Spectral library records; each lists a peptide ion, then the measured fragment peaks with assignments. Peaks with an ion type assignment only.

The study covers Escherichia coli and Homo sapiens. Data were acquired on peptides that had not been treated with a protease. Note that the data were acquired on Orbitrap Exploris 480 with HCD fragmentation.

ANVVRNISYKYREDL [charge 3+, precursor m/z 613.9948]
136.076 100 immonium Y
169.061 15 b_2-NH3
186.088 50 b_2
412.225 15 y_6++
608.327 19 precursor-NH3+++
654.371 30 b_6
695.337 59 y_5
778.418 39 y_12++
819.439 16 y_13-NH3++
823.434 42 y_6
827.947 46 y_13++
854.490 23 b_8
884.973 24 y_14++
986.497 37 y_7
1017.553 18 b_9
1073.530 26 y_8
Posterior probability: 0.99

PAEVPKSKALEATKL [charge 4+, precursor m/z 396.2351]
132.102 64 y_1
141.102 59 a_2
169.097 64 b_2
260.198 45 y_2
298.139 100 b_3
361.244 29 y_3
391.979 32 precursor-NH3++++
432.285 32 y_4
561.322 40 y_5
Posterior probability: 0.99

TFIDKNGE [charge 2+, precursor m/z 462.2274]
120.081 12 immonium F
148.060 2 y_1
205.081 2 y_2
221.128 100 a_2
233.165 5 internal-FI-CO
244.129 7 internal-DK
249.123 19 b_2
261.159 2 internal-FI
319.125 3 y_3
357.212 4 internal-IDK
358.172 2 internal-DKN
430.193 3 y_4-NH3
447.220 9 y_4
471.256 8 internal-IDKN
544.235 2 y_5-H2O
545.219 5 y_5-NH3
562.247 24 y_5
657.322 5 y_6-H2O
658.307 11 y_6-NH3
675.331 40 y_6
822.403 3 y_7
Posterior probability: 0.99

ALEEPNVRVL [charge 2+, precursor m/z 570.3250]
132.102 2 y_1
157.134 56 a_2
185.128 36 b_2
212.102 3 internal-PN
215.139 3 internal-LE-CO
231.096 4 internal-EE-CO
241.082 6 internal-EE-H2O
243.135 5 internal-LE
259.092 10 internal-EE
314.171 11 b_3
349.222 16 y_6++
387.272 7 y_3
467.274 3 internal-PNVR
478.263 2 y_8++
486.340 2 y_4
600.387 6 y_5
680.413 2 y_6-NH3
697.436 100 y_6
808.471 5 y_7-H2O
826.478 30 y_7
937.505 7 y_8-H2O
938.497 5 y_8-NH3
955.520 51 y_8
Posterior probability: 0.99

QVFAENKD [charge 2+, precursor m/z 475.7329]
120.081 100 immonium F
200.139 54 a_2
210.123 21 b_2-H2O
376.183 21 y_3
466.727 21 precursor-H2O++
505.225 19 y_4
576.262 38 y_5
723.333 45 y_6
Posterior probability: 0.99